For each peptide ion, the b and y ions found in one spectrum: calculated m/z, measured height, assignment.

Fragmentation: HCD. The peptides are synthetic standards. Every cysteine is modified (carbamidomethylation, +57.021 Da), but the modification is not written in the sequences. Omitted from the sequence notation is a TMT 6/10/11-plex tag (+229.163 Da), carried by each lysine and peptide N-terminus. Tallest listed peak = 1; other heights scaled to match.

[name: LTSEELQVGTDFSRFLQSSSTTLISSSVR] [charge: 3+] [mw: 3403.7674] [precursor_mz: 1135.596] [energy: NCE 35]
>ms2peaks
• 175.119 — 0.25 y1;
• 343.254 — 0.28 b1;
• 444.302 — 0.10 b2;
• 531.334 — 0.07 b3;
• 535.283 — 0.07 y5;
• 648.367 — 0.04 y6;
• 660.377 — 0.15 b4;
• 761.452 — 0.06 y7;
• 789.419 — 0.21 b5;
• 862.499 — 0.07 y8;
• 896.968 — 0.08 b14^2;
• 902.503 — 0.15 b6;
• 928.497 — 0.05 y17^2;
• 963.547 — 0.07 y9;
• 970.502 — 0.04 b15^2;
• 1002.031 — 1.00 y18^2;
• 1027.044 — 0.05 b16^2;
• 1030.562 — 0.31 b7;
• 1050.579 — 0.07 y10;
• 1059.545 — 0.05 y19^2;
• 1091.073 — 0.07 b17^2;
• 1137.611 — 0.08 y11;
• 1138.579 — 0.19 y21^2;
• 1178.105 — 0.05 b19^2;
• 1186.652 — 0.05 b9;
• 1188.114 — 0.11 y22^2;
• 1221.621 — 0.05 b20^2;
• 1224.643 — 0.16 y12;
• 1252.143 — 0.09 y23^2;
• 1287.699 — 0.06 b10;
• 1308.685 — 0.27 y24^2;
• 1322.669 — 0.12 b22^2;
• 1352.702 — 0.09 y13;
• 1373.206 — 0.18 y25^2;
• 1379.211 — 0.06 b23^2;
• 1402.726 — 0.17 b11;
• 1435.753 — 0.07 b24^2;
• 1465.786 — 0.06 y14;
• 1481.244 — 0.08 y27^2;
• 1531.767 — 0.24 y28^2;
• 1612.854 — 0.07 y15;
• 1615.835 — 0.09 b28^2
//

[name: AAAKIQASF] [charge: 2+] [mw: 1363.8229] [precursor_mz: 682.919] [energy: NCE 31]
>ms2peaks
• 166.086 — 0.02 y1;
• 253.118 — 0.04 y2;
• 301.207 — 0.21 b1;
• 372.244 — 0.14 b2;
• 400.773 — 0.23 b4^2;
• 443.282 — 0.05 b3;
• 452.214 — 0.02 y4;
• 457.315 — 0.31 b5^2;
• 521.345 — 1.00 b6^2;
• 556.863 — 0.81 b7^2;
• 565.298 — 0.01 y5;
• 600.379 — 0.62 b8^2;
• 800.539 — 0.06 b4;
• 913.624 — 0.04 b5;
• 922.556 — 0.06 y6;
• 993.593 — 0.08 y7;
• 1041.682 — 0.03 b6;
• 1064.630 — 0.15 y8
//

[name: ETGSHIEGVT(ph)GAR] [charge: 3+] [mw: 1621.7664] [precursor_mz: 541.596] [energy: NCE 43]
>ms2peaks
• 175.119 — 0.35 y1;
• 246.156 — 0.03 y2;
• 303.178 — 0.11 y3;
• 359.213 — 0.13 b1;
• 371.190 — 0.26 b5^2;
• 427.732 — 0.04 b6^2;
• 460.260 — 0.09 b2;
• 517.282 — 0.24 b3;
• 520.764 — 0.05 b8^2;
• 604.314 — 1.00 b4;
• 741.373 — 0.16 b5
//

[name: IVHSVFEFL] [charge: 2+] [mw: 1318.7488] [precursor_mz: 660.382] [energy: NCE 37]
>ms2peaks
• 132.102 — 0.05 y1;
• 279.170 — 0.18 y2;
• 333.710 — 1.00 b4^2;
• 343.254 — 0.13 b1;
• 383.245 — 0.40 b5^2;
• 442.323 — 0.31 b2;
• 456.779 — 0.20 b6^2;
• 521.300 — 0.22 b7^2;
• 579.382 — 0.21 b3;
• 594.834 — 0.01 b8^2;
• 666.414 — 0.27 b4;
• 765.482 — 0.13 b5;
• 912.550 — 0.04 b6;
• 1041.593 — 0.05 b7
//

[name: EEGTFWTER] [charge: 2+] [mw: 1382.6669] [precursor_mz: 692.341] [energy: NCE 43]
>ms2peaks
• 175.119 — 1.00 y1;
• 304.162 — 0.11 y2;
• 359.213 — 0.32 b1;
• 405.209 — 0.08 y3;
• 488.255 — 0.19 b2;
• 545.277 — 0.16 b3;
• 591.289 — 0.07 y4;
• 646.325 — 0.45 b4;
• 738.357 — 0.05 y5;
• 793.393 — 0.29 b5;
• 839.405 — 0.01 y6;
• 896.426 — 0.11 y7;
• 979.472 — 0.04 b6;
• 1025.469 — 0.08 y8;
• 1080.520 — 0.01 b7
//

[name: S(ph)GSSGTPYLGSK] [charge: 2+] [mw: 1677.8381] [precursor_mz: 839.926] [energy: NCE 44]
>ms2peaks
• 376.276 — 0.71 y1;
• 397.169 — 0.20 b1;
• 463.308 — 0.44 y2;
• 520.329 — 1.00 y3;
• 541.222 — 0.02 b3;
• 633.413 — 0.51 y4;
• 685.276 — 0.03 b5;
• 796.477 — 0.15 y5;
• 893.529 — 0.47 y6;
• 1051.599 — 0.06 y8
//

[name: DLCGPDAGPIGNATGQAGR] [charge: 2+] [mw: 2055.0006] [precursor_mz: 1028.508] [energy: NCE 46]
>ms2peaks
• 175.119 — 0.13 y1;
• 232.140 — 0.04 y2;
• 303.178 — 0.04 y3;
• 345.197 — 1.00 b1;
• 458.281 — 0.15 b2;
• 488.258 — 0.04 y5;
• 589.305 — 0.03 y6;
• 618.312 — 0.16 b3;
• 660.342 — 0.02 y7;
• 675.333 — 0.12 b4;
• 772.386 — 0.01 b5;
• 831.407 — 0.02 y9;
• 887.413 — 0.19 b6;
• 958.450 — 0.04 b7;
• 1015.472 — 0.06 b8;
• 1169.602 — 0.03 y13
//

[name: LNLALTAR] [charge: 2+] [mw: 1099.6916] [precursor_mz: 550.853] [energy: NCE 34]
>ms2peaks
• 175.119 — 1.00 y1;
• 246.156 — 0.10 y2;
• 343.254 — 0.39 b1;
• 347.204 — 0.07 y3;
• 457.297 — 0.24 b2;
• 460.288 — 0.07 y4;
• 531.325 — 0.18 y5;
• 570.381 — 0.39 b3;
• 641.418 — 0.76 b4;
• 644.409 — 0.16 y6;
• 754.502 — 0.57 b5;
• 758.452 — 0.48 y7;
• 855.550 — 0.30 b6;
• 926.587 — 0.17 b7
//

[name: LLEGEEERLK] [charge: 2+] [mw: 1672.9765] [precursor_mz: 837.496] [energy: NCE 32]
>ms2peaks
• 343.254 — 0.83 b1;
• 376.276 — 1.00 y1;
• 456.338 — 0.51 b2;
• 489.360 — 0.22 y2;
• 545.309 — 0.33 y7^2;
• 585.381 — 0.51 b3;
• 593.319 — 0.31 b8^2;
• 645.461 — 0.30 y3;
• 771.445 — 0.31 b5;
• 774.503 — 0.50 y4;
• 900.488 — 0.34 b6;
• 903.546 — 0.13 y5;
• 1029.530 — 0.20 b7;
• 1089.610 — 0.58 y7;
• 1218.653 — 0.26 y8;
• 1331.737 — 0.40 y9
//

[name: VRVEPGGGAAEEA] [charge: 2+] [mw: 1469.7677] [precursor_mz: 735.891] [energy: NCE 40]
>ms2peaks
• 219.098 — 0.07 y2;
• 329.239 — 0.11 b1;
• 434.266 — 0.07 b6^2;
• 462.777 — 0.12 b7^2;
• 485.340 — 0.15 b2;
• 491.288 — 0.63 b8^2;
• 526.806 — 1.00 b9^2;
• 562.325 — 0.78 b10^2;
• 584.408 — 0.05 b3;
• 626.846 — 0.57 b11^2;
• 691.367 — 0.12 b12^2;
• 713.451 — 0.29 b4;
• 758.332 — 0.06 y9;
• 867.525 — 0.05 b6;
• 924.546 — 0.06 b7;
• 981.568 — 0.22 b8;
• 1052.605 — 0.23 b9;
• 1123.642 — 0.12 b10;
• 1252.685 — 0.06 b11
//

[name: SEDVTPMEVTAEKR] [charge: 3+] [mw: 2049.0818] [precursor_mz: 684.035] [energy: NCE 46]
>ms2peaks
• 175.119 — 0.20 y1;
• 266.692 — 0.06 y2^2;
• 317.202 — 0.09 b1;
• 366.732 — 0.01 y4^2;
• 417.256 — 0.01 y5^2;
• 446.245 — 0.11 b2;
• 466.790 — 0.02 y6^2;
• 532.377 — 0.09 y2;
• 561.272 — 1.00 b3;
• 645.358 — 0.03 y9^2;
• 660.340 — 0.23 b4;
• 732.457 — 0.03 y4;
• 761.388 — 0.20 b5;
• 833.504 — 0.04 y5;
• 858.441 — 0.01 b6;
• 932.573 — 0.03 y6;
• 989.481 — 0.02 b7;
• 1061.615 — 0.02 y7;
• 1118.524 — 0.02 b8;
• 1192.656 — 0.02 y8;
• 1289.708 — 0.04 y9
//

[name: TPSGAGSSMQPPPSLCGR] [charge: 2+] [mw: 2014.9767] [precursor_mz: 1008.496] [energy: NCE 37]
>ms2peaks
• 175.119 — 0.09 y1;
• 232.140 — 0.05 y2;
• 331.218 — 0.84 b1;
• 392.171 — 0.05 y3;
• 572.324 — 0.11 b4;
• 643.361 — 0.06 b5;
• 689.340 — 0.18 y6;
• 786.393 — 0.22 y7;
• 787.415 — 0.06 b7;
• 874.447 — 0.12 b8;
• 883.445 — 1.00 y8;
• 1005.487 — 0.17 b9;
• 1011.504 — 0.08 y9;
• 1133.546 — 0.34 b10;
• 1142.545 — 0.06 y10;
• 1229.577 — 0.08 y11;
• 1373.630 — 0.10 y13;
• 1685.773 — 0.11 y17
//

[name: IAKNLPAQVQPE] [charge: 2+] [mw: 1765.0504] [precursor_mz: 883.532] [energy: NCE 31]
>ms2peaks
• 148.060 — 0.03 y1;
• 245.113 — 0.28 y2;
• 343.254 — 0.03 b1;
• 373.172 — 0.02 y3;
• 414.291 — 0.01 b2;
• 548.368 — 0.02 b6^2;
• 583.887 — 0.07 b7^2;
• 647.916 — 0.49 b8^2;
• 697.450 — 0.48 b9^2;
• 761.479 — 1.00 b10^2;
• 768.389 — 0.02 y7;
• 771.549 — 0.02 b3;
• 885.592 — 0.04 b4;
• 998.676 — 0.12 b5;
• 1166.766 — 0.03 b7;
• 1294.825 — 0.06 b8;
• 1393.893 — 0.07 b9;
• 1521.952 — 0.07 b10
//

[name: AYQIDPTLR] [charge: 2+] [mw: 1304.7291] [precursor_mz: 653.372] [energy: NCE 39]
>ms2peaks
• 175.119 — 0.20 y1;
• 288.203 — 0.02 y2;
• 301.207 — 0.15 b1;
• 464.271 — 0.12 b2;
• 486.303 — 1.00 y4;
• 592.329 — 0.18 b3;
• 705.413 — 0.05 b4;
• 820.440 — 0.37 b5;
• 1005.536 — 0.02 y8;
• 1018.541 — 0.01 b7
//